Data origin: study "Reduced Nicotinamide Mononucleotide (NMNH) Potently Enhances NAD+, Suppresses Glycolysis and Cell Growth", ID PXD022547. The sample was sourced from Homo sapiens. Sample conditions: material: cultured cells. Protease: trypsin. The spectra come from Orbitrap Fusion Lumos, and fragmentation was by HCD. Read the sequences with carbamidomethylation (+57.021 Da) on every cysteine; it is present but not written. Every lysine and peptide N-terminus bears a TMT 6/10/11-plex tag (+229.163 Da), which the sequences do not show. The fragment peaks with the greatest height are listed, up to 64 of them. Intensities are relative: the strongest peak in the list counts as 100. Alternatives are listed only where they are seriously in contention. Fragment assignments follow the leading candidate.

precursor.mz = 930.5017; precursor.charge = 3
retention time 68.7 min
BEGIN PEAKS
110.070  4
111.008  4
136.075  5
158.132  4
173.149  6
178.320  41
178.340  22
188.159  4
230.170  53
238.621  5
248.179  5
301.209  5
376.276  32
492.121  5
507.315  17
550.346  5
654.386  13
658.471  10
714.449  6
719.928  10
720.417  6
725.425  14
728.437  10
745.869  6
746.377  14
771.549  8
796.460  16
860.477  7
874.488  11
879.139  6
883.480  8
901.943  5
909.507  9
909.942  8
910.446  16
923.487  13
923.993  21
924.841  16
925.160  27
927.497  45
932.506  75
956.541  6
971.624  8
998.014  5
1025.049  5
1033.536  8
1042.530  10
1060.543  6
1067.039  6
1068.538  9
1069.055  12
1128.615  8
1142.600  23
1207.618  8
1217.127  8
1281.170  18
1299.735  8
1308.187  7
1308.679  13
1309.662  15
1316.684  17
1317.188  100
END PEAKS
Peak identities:
y1	376.276
y2	507.315
y3	654.386
y4	725.425
y5	796.460
y6	927.497
y7	1042.530
y10²⁺	745.869
y13²⁺	909.942
b1	301.209
b2	658.471
b3	771.549
b5	971.624
b6²⁺	550.346
b9²⁺	728.437
b11²⁺	874.488
b17²⁺	1207.618
b9-NH3²⁺	719.928
b12-NH3²⁺	923.487
p-NH3³⁺	924.841
imm Y	136.075
whole tag	230.170
y13²⁺ iso1	910.446
b12-NH3²⁺ iso1	923.993
ID: AKLAEQAERYEDMAAFMK
Assignment confidence: confident
Elemental formula: C115[13C]12H204N27[15N]3O35S2
Calculated monoisotopic mass: 2788.4860 Da
Mass error: -1.0 ppm
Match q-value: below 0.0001
Species: Homo sapiens